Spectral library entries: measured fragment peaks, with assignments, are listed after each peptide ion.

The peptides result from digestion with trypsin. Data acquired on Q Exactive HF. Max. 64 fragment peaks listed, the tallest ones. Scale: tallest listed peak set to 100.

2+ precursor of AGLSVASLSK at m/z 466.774
-----
101.0710 5% a2
102.0551 6%
103.3853 3%
110.0714 5%
120.0807 41%
129.0656 11% b2
129.1020 27% y1-H2O
130.0860 13% y1-NH3
136.0754 25%
143.1178 20% internal GL-CO
147.1124 29% y1
159.1125 11% internal SV-CO
169.1331 4%
171.1121 5% internal GL
173.1277 6% internal LS-CO
175.1185 30%
182.0806 5%
185.1642 11%
187.1073 10% internal SV
193.0965 4%
197.1278 16%
199.1072 10%
199.1797 4%
201.0871 3%
201.1232 22% internal LS
214.4594 17%
225.1219 4%
226.1179 4%
227.1026 6%
229.1171 4%
234.1442 26% y2
240.1337 6% internal GLS-H2O
242.1491 14% b3
258.1443 11% internal GLS
288.2016 6%
297.1550 6%
303.3089 5%
311.1702 6% b4-H2O
327.1653 5%
339.2014 4%
341.1800 6%
343.2327 49%
345.1755 6% internal SVAS
347.2281 6% y3
358.2065 9%
377.1912 4%
402.2443 5%
434.2599 21% y4
440.2504 5%
488.2345 3%
505.2968 53% y5
584.3547 3%
591.3392 5%
598.3904 4%
602.3078 5%
603.3045 15%
604.3654 36% y6
688.3621 5%
691.3961 100% y7
701.3774 4%
722.3800 11%
750.3669 4%
804.4758 6% y8
861.5016 6% y9
-----
Confidence in the match: 0.99

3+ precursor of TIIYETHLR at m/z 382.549
-----
101.0712 7%
110.8383 4%
120.0809 39%
129.1020 6%
130.0861 6%
136.0756 36% immonium Y
141.1020 5%
143.1180 5%
147.1126 6%
158.0924 4% y1-NH3
173.1287 12%
175.1188 67% y1
183.1126 13%
185.1646 5%
186.1237 5%
187.1441 100% a2
191.1181 5%
199.1805 7%
211.1080 6%
214.1481 8%
214.1603 15%
215.1391 7% b2
228.1341 20%
233.1652 4%
249.1598 25% internal IY-CO
263.6583 4% y4^2+
265.1176 11%
270.1443 12%
272.1726 4%
273.1192 4%
277.1551 6% internal IY
282.1815 5%
288.2023 4% y2
290.1449 7%
303.3367 8%
340.1600 13%
364.1747 4%
364.2121 4%
409.7118 11% y6^2+
419.2031 4%
420.1884 6%
425.2627 6% y3
437.2133 30%
492.2506 4%
526.3085 34% y4
536.2820 45%
552.3151 4%
633.2988 26%
637.3409 4% y5-H2O
650.3239 58%
655.3512 44% y5
818.4160 30% y6
-----
Confidence in the match: 0.99

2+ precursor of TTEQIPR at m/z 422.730
-----
101.0710 3% immonium Q
102.0551 5% immonium E
112.0757 7%
120.0806 4%
129.0656 4%
129.1020 10%
130.0860 44%
136.0752 3%
140.0701 3%
141.0655 5%
147.1124 7%
157.0968 20%
158.0920 2% y1-NH3
159.0759 5%
167.0808 2%
175.1072 43% a2
175.1182 17% y1
185.0916 25% b2-H2O
185.1640 3%
199.1800 21%
203.1021 32% b2
212.1386 2%
213.0865 4% internal TE-H2O
226.1181 2%
227.1751 3%
231.0970 7% internal TE
240.0971 8% internal EQ-H2O
242.1128 4%
244.0922 5%
246.1807 6%
248.1553 2%
255.1443 21% y2-NH3
258.1073 7% internal EQ
270.1078 3%
272.1709 52% y2
308.1596 2%
314.1335 6% b3-H2O
325.1864 2%
332.6724 2%
357.2126 2%
359.1545 3% internal TEQ
368.2285 2% y3-NH3
372.2042 2% y6^2+
373.1345 10%
375.2225 2%
382.7051 2%
383.1972 3%
385.2543 20% y3
391.7098 14%
398.1647 3%
460.2014 2% b4
486.2550 2%
495.3022 6% y4-H2O
496.2848 9% y4-NH3
503.2808 4%
513.3128 58% y4
618.3074 24%
624.3446 14% y5-H2O
625.3344 4% y5-NH3
642.3548 100% y5
725.3913 3% y6-H2O
731.3911 12%
743.4023 19% y6
753.3877 3%
-----
Confidence in the match: 0.99

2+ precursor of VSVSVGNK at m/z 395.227
-----
111.0921 5%
112.0760 5%
120.0808 5%
125.1074 5%
129.1023 40% y1-H2O
130.0863 8% y1-NH3
133.0608 4%
136.0758 4%
143.1179 7%
147.1127 15% y1
154.1226 55%
158.0927 4%
159.1128 81% a2
169.0971 9% b2-H2O
171.1126 6%
173.1284 22%
175.1189 37%
183.1131 5%
187.1077 67% b2
200.0740 4%
201.1233 15%
214.9652 6%
215.1389 18%
226.1183 9%
242.1865 5%
243.1336 6%
244.1282 10% y2-NH3
256.1287 9% internal SVS-H2O
260.0874 4%
261.1557 19% y2
268.1654 13% b3-H2O
269.1250 4%
271.1398 4% internal VGN
274.1400 9% internal SVS
274.1870 4%
283.1398 14%
301.1506 9% y3-NH3
304.1612 5%
318.1769 57% y3
355.1971 10% b4-H2O
358.1722 6% internal SVGN
359.1561 4%
375.1994 5%
400.2190 5% y4-NH3
417.2442 57% y4
460.2874 4%
486.2665 5% y5-H2O
487.2510 7% y5-NH3
504.2771 92% y5
519.2769 5%
532.2722 6%
545.3041 9%
546.3065 20%
556.3452 6%
589.2928 41%
603.3456 66% y6
627.3812 4%
658.3167 7%
672.3682 8% y7-H2O
673.3568 4% y7-NH3
674.3472 5%
675.3475 21%
676.3242 84%
690.3778 100% y7
-----
Confidence in the match: 0.99